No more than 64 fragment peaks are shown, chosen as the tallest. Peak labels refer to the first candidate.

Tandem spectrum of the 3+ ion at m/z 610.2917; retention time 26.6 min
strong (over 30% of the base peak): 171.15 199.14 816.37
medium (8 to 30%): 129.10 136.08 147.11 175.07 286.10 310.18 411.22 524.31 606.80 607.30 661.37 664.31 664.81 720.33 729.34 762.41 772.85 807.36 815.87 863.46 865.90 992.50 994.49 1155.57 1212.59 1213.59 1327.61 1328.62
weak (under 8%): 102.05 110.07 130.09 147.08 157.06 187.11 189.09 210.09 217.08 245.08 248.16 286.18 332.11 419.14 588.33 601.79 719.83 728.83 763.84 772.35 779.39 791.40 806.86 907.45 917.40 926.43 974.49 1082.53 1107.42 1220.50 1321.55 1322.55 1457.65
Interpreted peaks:
171.15,a(2)
199.14,b(2)
992.50,y(8)
815.87,y(14)²⁺
411.22,y(3)
863.46,y(7)
147.11,y(1)
1213.59,y(10) 13C
1212.59,y(10)
1328.62,y(11) 13C
664.81,y(11)²⁺ 13C
136.08,imm Y
310.18,y(2)
1327.61,y(11)
661.37,y(5)
807.36,y(14)-H2O²⁺ 13C
664.31,y(11)²⁺
607.30,y(10)²⁺ 13C
762.41,y(6)
1155.57,y(9)
524.31,y(4)
606.80,y(10)²⁺
720.33,y(12)-H2O²⁺ 13C
129.10,y(1)-H2O
175.07,internal SS
147.08,y(2)-NH3²⁺
728.83,y(12)²⁺
806.86,y(14)-H2O²⁺
772.35,y(13)²⁺
719.83,y(12)-H2O²⁺
102.05,imm E
110.07,imm H
217.08,internal SE
157.06,internal SS-H2O
419.14,internal SSED
332.11,internal SED
763.84,y(13)-NH3²⁺
286.18,b(3)
187.11,internal VS
130.09,y(1)-NH3
245.08,internal ED
189.09,internal SE-CO
974.49,y(8)-H2O
Assignment: VVSSEDGYETTHITYK
Conf.: 0.99
Close rivals: n/a
Mods: none | Elemental formula: C80H121N19O30 | Share of listed intensity explained: 76% | Measured neutral mass: 1827.853 Da

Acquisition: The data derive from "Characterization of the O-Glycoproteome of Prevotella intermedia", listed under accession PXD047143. The sample originates from Prevotella intermedia ATCC 25611 = DSM 20706. Proteins were cut into peptides with trypsin. The spectra were recorded on Orbitrap Fusion Lumos.